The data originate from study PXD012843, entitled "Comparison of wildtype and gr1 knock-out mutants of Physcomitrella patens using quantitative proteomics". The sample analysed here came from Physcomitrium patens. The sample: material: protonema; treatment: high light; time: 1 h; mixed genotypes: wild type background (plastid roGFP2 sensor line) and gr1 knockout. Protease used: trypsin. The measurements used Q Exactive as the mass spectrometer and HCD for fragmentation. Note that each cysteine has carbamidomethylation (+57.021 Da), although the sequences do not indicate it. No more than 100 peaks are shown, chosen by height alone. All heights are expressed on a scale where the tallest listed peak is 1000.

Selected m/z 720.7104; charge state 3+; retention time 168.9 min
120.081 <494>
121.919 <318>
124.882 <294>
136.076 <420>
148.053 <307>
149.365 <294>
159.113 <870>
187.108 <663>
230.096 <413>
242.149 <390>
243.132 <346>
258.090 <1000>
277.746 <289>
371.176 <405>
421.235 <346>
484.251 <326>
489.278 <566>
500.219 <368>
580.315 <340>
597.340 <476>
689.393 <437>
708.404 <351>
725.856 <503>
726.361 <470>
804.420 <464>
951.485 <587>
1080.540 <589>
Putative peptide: IQQNLIPCIEFDTVGAVSR, probability 0.99
Modifications: only the fixed ones | Theoretical neutral mass: 2159.1045 Da | Error: +2.3 ppm | Explained intensity: 79% | Bond coverage: 9 of 18 | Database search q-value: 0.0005 | Neutral mass: 2159.109 Da | Termini: one end was not made by the enzyme | Order not fixed by the main ion series: I1-Q2, Q3-N4, P7-I9, T13-V14, G15-R19
Explained peaks:
489.278 → y5+
689.393 → y7+
804.420 → y8+
951.485 → y9+
1080.540 → y10+
725.856 → y13++
242.149 → b2+
484.251 → b4+
597.340 → b5+
580.315 → b5-NH3+
159.113 → int VS-CO
187.108 → int VS
230.096 → int PC-CO
243.132 → int IE
258.090 → int PC
371.176 → int IPC
500.219 → int PCIE
120.081 → F immonium
726.361 → y13++ isotope